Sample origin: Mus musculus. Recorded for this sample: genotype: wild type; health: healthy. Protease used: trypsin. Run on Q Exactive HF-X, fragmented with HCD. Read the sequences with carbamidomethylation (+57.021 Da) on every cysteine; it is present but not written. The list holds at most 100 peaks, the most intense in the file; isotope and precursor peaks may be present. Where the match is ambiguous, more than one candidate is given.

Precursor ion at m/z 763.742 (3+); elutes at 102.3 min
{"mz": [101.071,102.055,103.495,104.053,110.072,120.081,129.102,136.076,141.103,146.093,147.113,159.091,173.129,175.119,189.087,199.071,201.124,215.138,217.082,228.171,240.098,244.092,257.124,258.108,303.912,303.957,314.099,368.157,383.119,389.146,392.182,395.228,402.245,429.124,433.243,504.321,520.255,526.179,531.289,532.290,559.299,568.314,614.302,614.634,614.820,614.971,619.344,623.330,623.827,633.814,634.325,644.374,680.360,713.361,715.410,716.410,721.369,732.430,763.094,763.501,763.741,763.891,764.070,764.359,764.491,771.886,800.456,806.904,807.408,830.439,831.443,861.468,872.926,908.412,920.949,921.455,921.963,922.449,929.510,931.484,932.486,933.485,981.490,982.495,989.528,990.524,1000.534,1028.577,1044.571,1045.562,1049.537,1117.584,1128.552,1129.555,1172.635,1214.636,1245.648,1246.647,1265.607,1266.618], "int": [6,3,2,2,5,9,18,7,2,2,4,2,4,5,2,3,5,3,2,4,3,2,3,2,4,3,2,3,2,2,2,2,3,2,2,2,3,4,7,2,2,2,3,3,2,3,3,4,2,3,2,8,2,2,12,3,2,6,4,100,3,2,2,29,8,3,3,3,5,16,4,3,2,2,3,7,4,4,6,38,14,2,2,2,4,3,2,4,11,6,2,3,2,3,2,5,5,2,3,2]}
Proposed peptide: VKLYDIEQQQITDALENIR
Estimated probability: 0.99
Other contenders: -
Elemental formula: C100H165N27O34; Calculated mass: 2288.2012 Da; Source protein: Lambda-crystallin homolog (Cryl1, Q99KP3); Position in protein: 32-50; Neutral mass: 2288.204 Da; Stretches of unproven order: V1-K2, L3-Y4, N17-I18
Ion assignments: imm. Q (101.07) | imm. E (102.06) | imm. Y (136.08) | y1 (175.12) | int TD-CO (189.09) | int TD-H2O (199.07) | int IT (215.14) | int TD (217.08) | b2 (228.17) | int EQ-H2O (240.10) | int EN (244.09) | int QQ (257.12) | int EQ (258.11) | int LYD (392.18) | y3 (402.25) | b4 (504.32) | y4 (531.29) | y4 isotope (532.29) | b9++ (559.30) | b10-NH3++ (614.82) | b5 (619.34) | b10++ (623.33) | b10++ isotope (623.83) | y5 (644.37) | y6 (715.41) | y6 isotope (716.41) | b6 (732.43) | precursor+++ (763.74) | precursor+++ isotope (764.07) | y7 (830.44) | y7 isotope (831.44) | b7 (861.47) | y8 (931.48) | y8 isotope (932.49) | y8 2nd isotope (933.49) | b8 (989.53) | b8 isotope (990.52) | y9 (1044.57) | b18-NH3++ (1049.54) | b9 (1117.58) | y10 (1172.64) | b10 (1245.65) | b10 isotope (1246.65)